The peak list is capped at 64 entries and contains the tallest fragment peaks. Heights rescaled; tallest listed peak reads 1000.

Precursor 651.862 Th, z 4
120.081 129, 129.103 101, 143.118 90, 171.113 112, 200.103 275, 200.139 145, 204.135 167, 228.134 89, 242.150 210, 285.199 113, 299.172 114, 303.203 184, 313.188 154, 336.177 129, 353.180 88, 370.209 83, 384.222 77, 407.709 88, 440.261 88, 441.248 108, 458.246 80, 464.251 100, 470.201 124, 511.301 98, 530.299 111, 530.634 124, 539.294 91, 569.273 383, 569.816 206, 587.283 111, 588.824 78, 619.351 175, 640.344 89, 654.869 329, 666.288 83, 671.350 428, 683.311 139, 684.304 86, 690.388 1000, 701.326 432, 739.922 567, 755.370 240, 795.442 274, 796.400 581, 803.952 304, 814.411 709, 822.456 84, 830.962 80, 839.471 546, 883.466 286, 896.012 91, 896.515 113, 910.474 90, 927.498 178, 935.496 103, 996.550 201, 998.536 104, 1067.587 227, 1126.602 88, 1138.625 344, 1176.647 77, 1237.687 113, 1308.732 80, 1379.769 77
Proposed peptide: EPFNVNLLAQVAAVAALKDEAHVGK
Reliability: near certain
Modifications: none | Molecular formula: C117H190N32O35 | Matched intensity: 85% | Bond coverage: 19 of 24 | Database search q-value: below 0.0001 | Order taken from the database: E1-V5, G24-K25
Fragment ions: 120.08 [F immonium], 129.10 [y1-H2O], 143.12 [int(VA-CO)], 171.11 [int(VA)], 200.10 [int(AQ)], 200.14 [int(NL-CO)], 204.14 [y2], 228.13 [int(NL)], 242.15 [int(VAA)], 299.17 [int(AQV)], 303.20 [y3], 313.19 [int(LAQ)], 370.21 [int(AQVA)], 440.26 [y4], 441.25 [int(NVNL)], 470.20 [b4-H2O], 511.30 [y5], 569.27 [b5-H2O], 569.82 [y11++], 587.28 [b5], 619.35 [y12++], 640.34 [y6], 654.87 [y13++], 683.31 [b6-H2O], 684.30 [b6-NH3], 690.39 [y14++], 701.33 [b6], 739.92 [y15++], 755.37 [y7], 795.44 [y16-NH3++], 796.40 [b7-H2O], 803.95 [y16++], 814.41 [b7], 830.96 [y17-NH3++], 839.47 [y17++], 883.47 [y8], 896.01 [y18++], 896.52 [y18++ M+1], 910.47 [b8-NH3], 927.50 [b8], 996.55 [y9], 998.54 [b9], 1067.59 [y10], 1126.60 [b10], 1138.63 [y11], 1237.69 [y12], 1308.73 [y13], 1379.77 [y14]

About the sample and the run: Sample source (organism): Moorella thermoacetica ATCC 39073. The digest was prepared with trypsin. Mass spectrometer: Orbitrap Fusion Lumos. Fragmentation method: HCD.